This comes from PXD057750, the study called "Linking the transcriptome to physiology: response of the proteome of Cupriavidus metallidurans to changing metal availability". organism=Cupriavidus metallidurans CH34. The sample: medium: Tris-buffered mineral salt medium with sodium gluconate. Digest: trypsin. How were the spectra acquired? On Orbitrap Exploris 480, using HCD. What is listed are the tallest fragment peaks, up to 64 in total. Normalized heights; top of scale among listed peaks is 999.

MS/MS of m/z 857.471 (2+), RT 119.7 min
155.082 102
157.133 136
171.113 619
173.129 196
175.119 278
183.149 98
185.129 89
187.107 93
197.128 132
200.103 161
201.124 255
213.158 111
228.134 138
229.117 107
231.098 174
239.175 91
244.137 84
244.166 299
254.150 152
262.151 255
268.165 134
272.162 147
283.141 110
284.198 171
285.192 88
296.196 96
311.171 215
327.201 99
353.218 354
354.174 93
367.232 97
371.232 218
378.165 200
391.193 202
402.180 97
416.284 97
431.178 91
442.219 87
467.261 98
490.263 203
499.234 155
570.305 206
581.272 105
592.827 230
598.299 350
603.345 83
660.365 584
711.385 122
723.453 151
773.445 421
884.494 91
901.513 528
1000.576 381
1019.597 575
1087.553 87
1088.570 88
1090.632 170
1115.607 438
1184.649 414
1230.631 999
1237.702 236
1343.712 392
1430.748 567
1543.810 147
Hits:
1) VALSIDDVQLGLVESR	secure, 99%
Calculated monoisotopic mass: 1712.9309 Da
Protein match: PhoH-like protein (phoL, Q1LR88)
Position in protein: 70-85
Organism: Cupriavidus metallidurans
Order not shown by the fragments: V1-A2
Matched peaks: [(175.119, "y1"), (262.151, "y2"), (391.193, "y3"), (490.263, "y4"), (603.345, "y5"), (660.365, "y6"), (773.445, "y7"), (901.513, "y8"), (1000.576, "y9"), (1115.607, "y10"), (1230.631, "y11"), (1343.712, "y12"), (1430.748, "y13"), (1543.810, "y14"), (171.113, "b2"), (284.198, "b3"), (371.232, "b4"), (244.137, "y2-H2O"), (884.494, "y8-NH3"), (353.218, "b4-H2O"), (157.133, "int. AL-CO"), (173.129, "int. LS-CO"), (185.129, "int. AL"), (201.124, "int. LS"), (213.158, "int. LV"), (228.134, "int. VQ"), (229.117, "int. ID"), (254.150, "int. ALS-H2O"), (272.162, "int. ALS"), (431.178, "int. SIDD")]